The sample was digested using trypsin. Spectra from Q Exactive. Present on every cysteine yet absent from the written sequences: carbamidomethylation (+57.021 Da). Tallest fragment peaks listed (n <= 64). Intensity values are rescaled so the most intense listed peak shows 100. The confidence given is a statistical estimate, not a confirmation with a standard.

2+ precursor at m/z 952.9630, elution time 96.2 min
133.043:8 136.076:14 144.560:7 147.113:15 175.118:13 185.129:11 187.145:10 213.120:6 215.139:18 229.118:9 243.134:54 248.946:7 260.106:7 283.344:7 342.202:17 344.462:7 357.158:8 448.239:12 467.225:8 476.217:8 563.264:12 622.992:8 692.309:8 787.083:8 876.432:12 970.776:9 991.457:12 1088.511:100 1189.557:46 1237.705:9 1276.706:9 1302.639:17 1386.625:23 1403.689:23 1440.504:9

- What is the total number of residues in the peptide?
  It has 17 residues.

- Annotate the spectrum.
  y1+ +K: 147.113
y4+ +DSV: 448.239
y5+ +D: 563.264
y6+ +E: 692.309
y8+ +AI: 876.432
y9+ +D: 991.457
y10+ +P: 1088.511
y11+ +T: 1189.557
y12+ +L: 1302.639
y13+ +T: 1403.689
b2+ +IE: 243.134
b3+ +V: 342.202
a2+: 215.139
int AI: 185.129
int EV: 229.118
int VC: 260.106
int CTLT: 476.217
imm. C(cam): 133.043

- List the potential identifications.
  IEVCTLTPDAIEDDSVK
Chance of being right: 99%
Competing matches: none found

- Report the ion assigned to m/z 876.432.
  m/z 876.432 is labelled y8+, which refers to the last 8 residues (AIEDDSVK), charge 1+.

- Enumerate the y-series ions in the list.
  y1, y4, y5, y6, y8, y9, y10, y11, y12 and y13.